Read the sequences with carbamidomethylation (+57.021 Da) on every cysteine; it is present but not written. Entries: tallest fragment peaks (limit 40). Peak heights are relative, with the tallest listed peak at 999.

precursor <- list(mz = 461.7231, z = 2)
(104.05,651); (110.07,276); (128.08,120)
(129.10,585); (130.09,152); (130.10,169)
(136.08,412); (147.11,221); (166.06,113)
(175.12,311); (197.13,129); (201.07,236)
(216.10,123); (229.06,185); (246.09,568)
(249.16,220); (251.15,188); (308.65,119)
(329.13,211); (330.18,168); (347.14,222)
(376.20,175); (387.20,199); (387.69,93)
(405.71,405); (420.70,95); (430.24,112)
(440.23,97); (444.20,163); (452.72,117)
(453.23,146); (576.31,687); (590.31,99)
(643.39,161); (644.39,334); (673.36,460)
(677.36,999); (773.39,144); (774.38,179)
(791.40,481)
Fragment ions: 175.12 = y1 +R | 376.20 = y3 +SN | 576.31 = y5 +LS | 677.36 = y6 +T | 791.40 = y7 +N | 246.09 = b2 +MN | 347.14 = b3 +T | 330.18 = y6-H2O²⁺ | 773.39 = y7-H2O | 774.38 = y7-NH3 | 387.20 = y7-H2O²⁺ | 387.69 = y7-NH3²⁺ | 229.06 = b2-NH3 | 329.13 = b3-H2O | 452.72 = parent-H2O²⁺ | 216.10 = internal NT | 104.05 = M immonium
Sequences that fit:
1. MNTLSSNR [99%]
Elemental formula: C35H63N13O14S
Theoretical neutral mass: 921.4338 Da
Error: -2.3 ppm
Protein: Dual specificity testis-specific protein kinase 2 (TESK2, Q96S53)
Residues whose order the peaks leave open: L4-S5, S6-N7

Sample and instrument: Sample from Homo sapiens. The peptides result from digestion with trypsin. Fragmentation = HCD.